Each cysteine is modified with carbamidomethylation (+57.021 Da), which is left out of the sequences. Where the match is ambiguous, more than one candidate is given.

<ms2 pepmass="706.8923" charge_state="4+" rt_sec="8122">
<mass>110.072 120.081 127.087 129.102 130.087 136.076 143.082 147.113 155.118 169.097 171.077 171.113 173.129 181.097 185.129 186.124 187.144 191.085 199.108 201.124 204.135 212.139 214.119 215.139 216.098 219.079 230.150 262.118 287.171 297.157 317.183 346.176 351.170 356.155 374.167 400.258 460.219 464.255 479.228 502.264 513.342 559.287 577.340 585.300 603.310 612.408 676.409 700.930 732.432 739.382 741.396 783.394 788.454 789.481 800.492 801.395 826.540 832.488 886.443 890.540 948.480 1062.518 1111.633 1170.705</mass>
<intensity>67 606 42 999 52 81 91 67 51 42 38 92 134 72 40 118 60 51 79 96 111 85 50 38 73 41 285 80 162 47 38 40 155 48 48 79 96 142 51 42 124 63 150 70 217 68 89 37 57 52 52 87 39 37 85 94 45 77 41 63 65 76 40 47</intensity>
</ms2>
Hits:
1. TKSTGGAPTFNVTVTKTDKTLVLLM(ox)GK	secure
PTMs: oxidation on M25
Chemical formula: C124H214N32O40S
Monoisotopic mass: 2823.5416 Da
Bonds covered: 14 of 26
Protein match: Profilin-1 (PFN1, P07737)
Precursor neutral mass: 2823.540 Da
Order not shown by the fragments: T1-K2, T4-A7, P8-F10, T13-V14, T15-K19, T20-L21
Peak identities:
120.081,F immonium
129.102,y1-H2O+
130.087,y1-NH3+
147.113,y1+
169.097,int AP
171.113,int PT-CO
173.129,int VT-CO
181.097,int PT-H2O
186.124,y2-H2O+
187.144,int TL-CO
199.108,int PT
201.124,int VT
204.135,y2+
212.139,b2-H2O+
214.119,int NV
215.139,int TL
216.098,int TGG
230.150,b2+
262.118,int FN
287.171,y3-CH4SO+
317.183,b3+
346.176,int PTF
351.170,y3+
400.258,y4-CH4SO+
460.219,int PTFN
464.255,y4+
513.342,y5-CH4SO+
559.287,int PTFNV
577.340,y5+
585.300,b7-H2O+
603.310,b7+
612.408,y6-CH4SO+
676.409,y6+
732.432,y13++
783.394,b9-H2O+
800.492,y15-CH4SO++
826.540,y8-CH4SO+
832.488,y15++
890.540,y8+
948.480,b10+
1062.518,b11+
1111.633,y20++
1170.705,y11-CH4SO+

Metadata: The sample was taken from Homo sapiens. Conditions of this sample: material: peripheral blood mononuclear cells; treatment: inflammatory stimulation; extract: cytoplasmic protein fraction; method: Q Exactive, shotgun LC-MS/MS. Protease used: trypsin. The peptide ions were fragmented by HCD.